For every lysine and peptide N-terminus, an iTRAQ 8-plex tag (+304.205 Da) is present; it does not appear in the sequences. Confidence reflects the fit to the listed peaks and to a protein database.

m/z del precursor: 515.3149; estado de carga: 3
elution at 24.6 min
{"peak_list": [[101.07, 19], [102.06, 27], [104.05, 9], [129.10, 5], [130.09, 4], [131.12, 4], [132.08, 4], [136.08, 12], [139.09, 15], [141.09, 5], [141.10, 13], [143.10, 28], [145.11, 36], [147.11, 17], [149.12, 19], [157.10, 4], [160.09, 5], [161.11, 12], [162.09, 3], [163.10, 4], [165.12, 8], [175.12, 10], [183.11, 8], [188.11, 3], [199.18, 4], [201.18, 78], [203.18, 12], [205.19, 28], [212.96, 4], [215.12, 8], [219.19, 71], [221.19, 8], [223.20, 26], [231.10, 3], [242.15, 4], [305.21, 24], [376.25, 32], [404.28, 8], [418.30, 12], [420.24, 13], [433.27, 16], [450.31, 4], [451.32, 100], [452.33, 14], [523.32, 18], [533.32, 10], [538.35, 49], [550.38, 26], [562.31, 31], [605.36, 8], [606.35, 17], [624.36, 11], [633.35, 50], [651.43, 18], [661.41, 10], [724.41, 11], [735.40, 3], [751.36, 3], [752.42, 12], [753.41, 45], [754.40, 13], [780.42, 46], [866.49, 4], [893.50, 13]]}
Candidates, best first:
* AFTELQVK - 98%
Chemical formula: C57[13C]14H118N16[15N]2O19 | Calculated monoisotopic mass: 1542.9231 Da | Intensity explained: 29% | Bond coverage: 7 of 7 | Order not fixed by the main ion series: none
Fragment annotation: {"101.07": "immonium Q", "102.06": "immonium E", "305.21": "intact tag", "376.25": "b1", "451.32": "y1", "523.32": "b2", "550.38": "y2", "606.35": "b3-18", "624.36": "b3", "661.41": "y3-17", "735.40": "b4-18", "753.41": "b4", "866.49": "b5"}

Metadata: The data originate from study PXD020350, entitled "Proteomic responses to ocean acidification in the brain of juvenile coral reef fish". Source organism: Acanthochromis polyacanthus. The sample: material: whole brain; time: juvenile, 5 weeks old; extract: protein, tryptic peptides, SCX fractionated; mixed channels: control and elevated CO2 (short-term, long-term, inter-generational) for sensitive and tolerant parental phenotypes. Peptides were generated by digestion with trypsin. What were the spectra measured on? Q Exactive HF.